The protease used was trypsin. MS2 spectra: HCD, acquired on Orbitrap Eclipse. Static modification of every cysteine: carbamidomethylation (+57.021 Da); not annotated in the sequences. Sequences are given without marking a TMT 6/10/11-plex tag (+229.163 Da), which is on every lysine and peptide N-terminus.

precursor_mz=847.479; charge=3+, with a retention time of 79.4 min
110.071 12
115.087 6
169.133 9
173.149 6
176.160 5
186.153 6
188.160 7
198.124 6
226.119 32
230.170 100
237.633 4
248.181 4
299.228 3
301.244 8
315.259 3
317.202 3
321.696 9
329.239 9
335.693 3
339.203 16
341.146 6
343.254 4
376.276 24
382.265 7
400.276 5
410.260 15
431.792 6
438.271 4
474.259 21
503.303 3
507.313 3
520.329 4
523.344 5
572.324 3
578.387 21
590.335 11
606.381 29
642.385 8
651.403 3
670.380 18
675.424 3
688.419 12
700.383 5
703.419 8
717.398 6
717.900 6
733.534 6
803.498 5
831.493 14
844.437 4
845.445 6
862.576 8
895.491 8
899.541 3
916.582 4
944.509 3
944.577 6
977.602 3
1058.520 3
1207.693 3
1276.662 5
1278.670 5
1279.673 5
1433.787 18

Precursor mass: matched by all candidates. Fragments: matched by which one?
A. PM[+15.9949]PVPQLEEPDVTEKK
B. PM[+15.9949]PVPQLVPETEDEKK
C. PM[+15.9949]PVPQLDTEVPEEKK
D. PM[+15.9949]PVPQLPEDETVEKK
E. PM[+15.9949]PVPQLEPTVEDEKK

B

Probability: 0.95
Peak identities:
* 376.276 = y1
* 733.534 = y2
* 862.576 = y3
* 431.792 = y3^2
* 977.602 = y4
* 1207.693 = y6
* 1433.787 = y8
* 717.398 = y8^2
* 474.259 = b2
* 670.380 = b4
* 895.491 = b6
* 410.260 = b2-CH4SO
* 507.313 = b3-CH4SO
* 606.381 = b4-CH4SO
* 831.493 = b6-CH4SO
* 944.577 = b7-CH4SO
* 299.228 = a1
* 642.385 = a4
* 339.203 = int PQL
* 438.271 = int VPQL
* 230.170 = whole tag
* 717.900 = y8^2 isotope